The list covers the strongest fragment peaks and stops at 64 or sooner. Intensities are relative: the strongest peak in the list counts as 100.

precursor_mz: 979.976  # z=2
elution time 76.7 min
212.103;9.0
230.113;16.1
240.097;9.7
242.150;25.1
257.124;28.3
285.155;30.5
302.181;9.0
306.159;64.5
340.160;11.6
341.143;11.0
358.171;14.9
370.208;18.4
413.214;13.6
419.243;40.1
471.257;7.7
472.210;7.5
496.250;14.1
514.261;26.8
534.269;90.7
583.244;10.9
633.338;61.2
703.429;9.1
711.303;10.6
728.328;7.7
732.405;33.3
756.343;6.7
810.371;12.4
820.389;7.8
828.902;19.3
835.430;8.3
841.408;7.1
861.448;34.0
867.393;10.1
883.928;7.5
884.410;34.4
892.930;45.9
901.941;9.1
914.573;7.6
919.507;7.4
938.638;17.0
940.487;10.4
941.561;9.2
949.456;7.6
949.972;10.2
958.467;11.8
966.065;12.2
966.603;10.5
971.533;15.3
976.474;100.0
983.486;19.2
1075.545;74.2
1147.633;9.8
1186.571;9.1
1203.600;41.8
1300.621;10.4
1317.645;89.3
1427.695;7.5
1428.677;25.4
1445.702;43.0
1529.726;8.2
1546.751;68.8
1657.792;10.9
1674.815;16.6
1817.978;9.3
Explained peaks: 306.159 y2, 419.243 y3, 534.269 y4, 633.338 y5, 732.405 y6, 861.448 y7, 976.474 y8, 1075.545 y9, 1203.600 y10, 1317.645 y11, 1445.702 y12, 1546.751 y13, 1674.815 y14, 901.941 y15^2, 285.155 b2, 413.214 b3, 514.261 b4, 983.486 b8, 958.467 y8-18, 1186.571 y10-17, 1300.621 y11-17, 1427.695 y12-18, 1428.677 y12-17, 1529.726 y13-17, 1657.792 y14-17, 828.902 y14-18^2, 892.930 y15-18^2, 496.250 b4-18, 867.393 b7-17, 212.103 int QT-18, 230.113 int QT, 257.124 int QQ, 340.160 int QQT-18, 358.171 int QQT
Hits:
- [+43.0058]-LQQTQNQVDEVVDIMR [high, 99%]
PTMs: carbamylation on the N-terminus; Explained intensity: 77%; Bond coverage: 14 of 15; Source protein: Vesicle-associated membrane protein 3 (VAMP3, Q15836); Location: 15-30; Species: Homo sapiens

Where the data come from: Sample: Homo sapiens. Recorded for this sample: strain: BT-474; material: cultured breast cancer cells; extract: full proteome, hydrophilic strong anion exchange fractionation; fraction: 12. Proteolysis was carried out with trypsin. Ions fragmented via HCD.